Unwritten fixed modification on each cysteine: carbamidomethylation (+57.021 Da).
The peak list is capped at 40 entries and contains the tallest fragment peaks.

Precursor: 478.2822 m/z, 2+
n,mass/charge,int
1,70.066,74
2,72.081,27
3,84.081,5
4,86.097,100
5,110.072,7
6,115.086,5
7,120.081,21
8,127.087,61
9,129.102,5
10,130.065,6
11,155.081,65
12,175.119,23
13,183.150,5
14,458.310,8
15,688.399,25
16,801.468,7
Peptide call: GPLTEVLAR [firm]
Monoisotopic mass: 954.5498 Da; Mass error: +0.0 ppm; Share of listed intensity explained: 86%; Precursor neutral mass: 954.550 Da; Order taken from the database: G1-P2, T4-E5, V6-A8
Peak identities: 86.10 -> imm(L/I), 70.07 -> imm(P), 155.08 -> b2, 127.09 -> a2, 72.08 -> imm(V), 688.40 -> y6, 175.12 -> y1, 458.31 -> y4

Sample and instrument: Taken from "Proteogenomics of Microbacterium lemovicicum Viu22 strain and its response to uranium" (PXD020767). Species of origin: Microbacterium sp. LEw-1055. Sample conditions: strain: Viu22. Enzyme used for proteolysis: trypsin. The spectra were recorded on Q Exactive HF.